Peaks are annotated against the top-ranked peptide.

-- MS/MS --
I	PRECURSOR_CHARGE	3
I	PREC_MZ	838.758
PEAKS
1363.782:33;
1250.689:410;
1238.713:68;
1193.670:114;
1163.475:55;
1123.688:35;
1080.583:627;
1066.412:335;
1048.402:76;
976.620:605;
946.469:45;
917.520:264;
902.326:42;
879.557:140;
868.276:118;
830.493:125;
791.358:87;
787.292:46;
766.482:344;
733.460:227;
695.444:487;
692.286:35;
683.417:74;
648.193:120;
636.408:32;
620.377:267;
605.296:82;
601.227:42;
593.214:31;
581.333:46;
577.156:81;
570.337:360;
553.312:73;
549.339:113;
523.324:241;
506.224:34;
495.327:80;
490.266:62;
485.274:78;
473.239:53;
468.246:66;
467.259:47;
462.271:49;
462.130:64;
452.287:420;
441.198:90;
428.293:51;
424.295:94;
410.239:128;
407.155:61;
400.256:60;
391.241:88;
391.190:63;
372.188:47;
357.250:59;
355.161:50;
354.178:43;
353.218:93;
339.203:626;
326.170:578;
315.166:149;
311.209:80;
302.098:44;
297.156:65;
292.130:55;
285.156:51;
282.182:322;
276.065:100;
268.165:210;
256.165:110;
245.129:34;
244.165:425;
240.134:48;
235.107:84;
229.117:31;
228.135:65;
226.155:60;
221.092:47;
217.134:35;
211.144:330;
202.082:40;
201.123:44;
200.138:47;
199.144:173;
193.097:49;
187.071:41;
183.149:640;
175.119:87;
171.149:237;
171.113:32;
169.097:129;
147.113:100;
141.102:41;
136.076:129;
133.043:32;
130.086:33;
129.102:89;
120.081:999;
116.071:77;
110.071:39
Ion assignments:
147.113 → y1+
244.165 → y2+
357.250 → y3+
695.444 → y7+
766.482 → y8+
976.620 → y10+
1123.688 → y11+
1238.713 → y12+
199.144 → b2+
256.165 → b3+
490.266 → b5+
605.296 → b6+
791.358 → b8+
1066.412 → b10+
1163.475 → b11+
129.102 → y1-H2O+
130.086 → y1-NH3+
226.155 → y2-H2O+
1048.402 → b10-H2O+
171.149 → a2+
462.271 → a5+
240.134 → int APA
268.165 → int PAV
282.182 → int PIA
292.130 → int GYA
302.098 → int DGE
326.170 → int DPI
339.203 → int APAV
353.218 → int IAPA
407.155 → int GYAD
441.198 → int DPID
452.287 → int PAVAI
462.130 → int DGEC[Carbamidomethyl]
473.239 → int PIDF
549.339 → int PIAPAV
120.081 → imm(F)
133.043 → imm(C(cam))
136.076 → imm(Y)
Putative peptide: VVGYADGEC[Carbamidomethyl]DPIDFPIAPAVAIPK
ID confidence: firm, 99%
Bonds covered: 15 of 23

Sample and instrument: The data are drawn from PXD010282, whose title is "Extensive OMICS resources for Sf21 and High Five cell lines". The study covers Spodoptera frugiperda and Trichoplusia ni. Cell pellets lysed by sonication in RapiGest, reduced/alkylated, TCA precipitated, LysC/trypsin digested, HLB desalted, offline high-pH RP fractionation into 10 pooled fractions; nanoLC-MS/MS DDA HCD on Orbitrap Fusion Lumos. Proteins were subjected to digestion with trypsin. The peak lists were processed by MaxQuant, which moves fragments of known charge to their 1+ m/z.